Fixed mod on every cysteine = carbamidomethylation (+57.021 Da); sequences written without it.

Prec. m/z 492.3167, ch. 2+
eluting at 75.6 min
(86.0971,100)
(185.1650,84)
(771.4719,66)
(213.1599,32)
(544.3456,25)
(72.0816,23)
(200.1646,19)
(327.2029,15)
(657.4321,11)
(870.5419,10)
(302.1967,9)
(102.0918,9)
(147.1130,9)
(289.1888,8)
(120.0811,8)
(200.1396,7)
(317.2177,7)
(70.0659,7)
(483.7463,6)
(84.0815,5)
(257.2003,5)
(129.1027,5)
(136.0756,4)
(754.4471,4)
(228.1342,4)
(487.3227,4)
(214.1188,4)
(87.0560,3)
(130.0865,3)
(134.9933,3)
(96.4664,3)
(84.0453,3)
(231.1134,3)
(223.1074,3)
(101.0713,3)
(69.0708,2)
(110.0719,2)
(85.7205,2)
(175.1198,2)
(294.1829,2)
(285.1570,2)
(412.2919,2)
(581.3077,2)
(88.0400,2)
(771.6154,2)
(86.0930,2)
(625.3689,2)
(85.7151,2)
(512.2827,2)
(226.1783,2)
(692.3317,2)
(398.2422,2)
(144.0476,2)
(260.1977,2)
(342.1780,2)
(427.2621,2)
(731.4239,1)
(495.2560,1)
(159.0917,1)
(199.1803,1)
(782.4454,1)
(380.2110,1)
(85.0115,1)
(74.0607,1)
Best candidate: IVNIGGIGIK 0.99
Mods: none
Chemical formula: C45H82N12O12
Theoretical neutral mass: 982.6175 Da
Precursor mass error: +1.4 ppm
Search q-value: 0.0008
Protein match: glucuronosyltransferase (WBGene00278897, A0A2A6C3E5)
Organism: Pristionchus pacificus
Residues the ladder does not order: G6-I7
Assigned peaks:
mz,ion
86.0971,immonium L/I
185.1650,a2
771.4719,y8
213.1599,b2
544.3456,y6
72.0816,immonium V
327.2029,b3
657.4321,y7
870.5419,y9
147.1130,y1
200.1396,internal NI-CO
317.2177,y3
84.0815,immonium K-NH3
129.1027,y1-H2O
754.4471,y8-NH3
228.1342,internal NI
487.3227,y5
214.1188,internal VN
87.0560,immonium N
130.0865,y1-NH3
285.1570,internal NIG
412.2919,y4-H2O
260.1977,y2
342.1780,internal NIGG
427.2621,y9-NH3++

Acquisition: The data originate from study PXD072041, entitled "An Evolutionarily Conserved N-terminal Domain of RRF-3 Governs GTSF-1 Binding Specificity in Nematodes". Species listed for the study: Caenorhabditis briggsae and Pristionchus pacificus. Recorded for this sample: material: whole animals (gravid adults); genotype: wild type; treatment: IgG control (rabbit IgG); time: adult; extract: immunoprecipitation. Proteins were subjected to digestion with trypsin. Spectra were acquired by HCD fragmentation; the instrument was Q Exactive Plus.